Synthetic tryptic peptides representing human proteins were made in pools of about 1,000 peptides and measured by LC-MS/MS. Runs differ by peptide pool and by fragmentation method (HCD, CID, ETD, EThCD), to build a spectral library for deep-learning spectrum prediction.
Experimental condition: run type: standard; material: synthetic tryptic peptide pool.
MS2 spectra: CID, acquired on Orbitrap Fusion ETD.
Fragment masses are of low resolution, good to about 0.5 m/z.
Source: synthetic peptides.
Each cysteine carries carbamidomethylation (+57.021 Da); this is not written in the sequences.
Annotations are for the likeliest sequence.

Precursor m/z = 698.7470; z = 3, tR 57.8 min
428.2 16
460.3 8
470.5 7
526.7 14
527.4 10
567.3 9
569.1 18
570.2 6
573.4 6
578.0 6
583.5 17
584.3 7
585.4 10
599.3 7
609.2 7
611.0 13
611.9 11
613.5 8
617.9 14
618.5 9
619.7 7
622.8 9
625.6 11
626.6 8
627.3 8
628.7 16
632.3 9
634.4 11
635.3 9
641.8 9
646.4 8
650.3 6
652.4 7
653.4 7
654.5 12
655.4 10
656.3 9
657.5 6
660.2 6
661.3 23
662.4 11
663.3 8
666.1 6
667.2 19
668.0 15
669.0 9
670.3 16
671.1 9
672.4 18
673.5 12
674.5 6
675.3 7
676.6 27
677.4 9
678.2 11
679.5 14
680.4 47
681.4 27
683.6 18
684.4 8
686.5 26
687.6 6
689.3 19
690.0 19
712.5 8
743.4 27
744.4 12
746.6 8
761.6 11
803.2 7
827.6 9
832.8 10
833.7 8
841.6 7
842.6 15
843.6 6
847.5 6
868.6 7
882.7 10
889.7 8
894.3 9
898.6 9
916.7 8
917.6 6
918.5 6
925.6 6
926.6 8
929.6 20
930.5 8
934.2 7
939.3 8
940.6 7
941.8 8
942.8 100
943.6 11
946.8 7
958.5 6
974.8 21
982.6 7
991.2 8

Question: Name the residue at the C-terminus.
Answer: Lysine, i.e. K.

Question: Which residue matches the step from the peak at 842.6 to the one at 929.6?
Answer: A gap of 87.0 fits serine (S), residue mass 87.0.

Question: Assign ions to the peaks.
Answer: y4 (460.3), y5 +I (573.4), y6 +V (672.4), y7 +A (743.4), y8 +V (842.6), y9 +S (929.6), y18^2 (894.3), y19^2 +P (942.8), y20^2 +P (991.2), b12^2 (583.5), b14^2 +SV (676.6), b16^2 +AV (761.6), b18^2 +IE (882.7), b20^2 +LA (974.8), y7+i (744.4), y8+i (843.6), y9+i (930.5)

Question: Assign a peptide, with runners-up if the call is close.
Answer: LPPPSPAHLAALSVAVIELAK
P(correct): 0.99
Alternatives: none close

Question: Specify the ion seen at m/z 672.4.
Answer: You are looking at y6 at m/z 672.4, which corresponds to the last 6 residues (VIELAK), charge 1+.

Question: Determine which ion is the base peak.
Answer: m/z 942.8 = y19^2; the last 19 residues (PPSPAHLAALSVAVIELAK), charge 2+.

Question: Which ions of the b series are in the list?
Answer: b12, b14, b16, b18 and b20.